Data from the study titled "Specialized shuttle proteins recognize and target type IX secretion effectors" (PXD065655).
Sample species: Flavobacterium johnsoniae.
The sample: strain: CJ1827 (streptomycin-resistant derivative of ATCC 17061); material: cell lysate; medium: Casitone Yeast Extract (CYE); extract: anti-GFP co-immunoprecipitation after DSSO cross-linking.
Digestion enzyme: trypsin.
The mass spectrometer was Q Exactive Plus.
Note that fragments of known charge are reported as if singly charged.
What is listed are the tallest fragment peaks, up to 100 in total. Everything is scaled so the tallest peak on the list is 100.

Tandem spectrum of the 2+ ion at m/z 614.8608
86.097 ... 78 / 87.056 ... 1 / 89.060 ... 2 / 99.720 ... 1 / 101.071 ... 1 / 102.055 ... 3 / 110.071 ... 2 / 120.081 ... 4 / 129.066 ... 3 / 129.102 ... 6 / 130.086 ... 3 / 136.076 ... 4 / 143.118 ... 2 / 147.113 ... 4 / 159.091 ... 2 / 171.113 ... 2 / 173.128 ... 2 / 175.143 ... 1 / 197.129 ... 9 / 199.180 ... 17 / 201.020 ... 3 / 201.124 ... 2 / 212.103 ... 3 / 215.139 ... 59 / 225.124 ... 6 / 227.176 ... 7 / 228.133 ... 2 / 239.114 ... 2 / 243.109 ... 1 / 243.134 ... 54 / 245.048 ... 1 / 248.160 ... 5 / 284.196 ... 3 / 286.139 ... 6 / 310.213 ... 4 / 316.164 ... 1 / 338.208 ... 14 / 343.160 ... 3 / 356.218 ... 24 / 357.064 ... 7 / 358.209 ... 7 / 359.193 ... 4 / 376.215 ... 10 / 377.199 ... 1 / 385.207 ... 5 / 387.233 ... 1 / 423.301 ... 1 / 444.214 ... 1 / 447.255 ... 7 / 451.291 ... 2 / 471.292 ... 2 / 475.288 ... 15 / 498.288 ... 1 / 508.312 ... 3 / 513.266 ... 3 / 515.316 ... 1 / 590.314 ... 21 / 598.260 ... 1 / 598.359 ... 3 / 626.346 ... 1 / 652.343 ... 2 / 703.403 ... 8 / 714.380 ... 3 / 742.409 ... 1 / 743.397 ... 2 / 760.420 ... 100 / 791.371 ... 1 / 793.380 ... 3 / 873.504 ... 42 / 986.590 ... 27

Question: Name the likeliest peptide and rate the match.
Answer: EILLGIDVQTK
ID confidence: 99%
Next best: -

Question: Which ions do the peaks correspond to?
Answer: 86.097 is imm. L/I; 101.071 is imm. Q; 102.055 is a1; 129.102 is y1-18; 130.086 is y1-17; 143.118 is internal-LG-28; 147.113 is y1; 171.113 is internal-LG; 199.180 is internal-IL-28; 215.139 is a2; 225.124 is b2-18; 227.176 is internal-IL; 228.133 is internal-VQ; 243.134 is b2; 248.160 is y2; 284.196 is internal-LLG; 286.139 is internal-GID; 338.208 is b3-18; 343.160 is internal-DVQ; 356.218 is b3; 358.209 is y3-18; 359.193 is y3-17; 376.215 is y3; 385.207 is internal-GIDV; 451.291 is b4-18; 475.288 is y4; 508.312 is b5-18; 590.314 is y5; 703.403 is y6; 742.409 is y7-18; 743.397 is y7-17; 760.420 is y7; 873.504 is y8; 986.590 is y9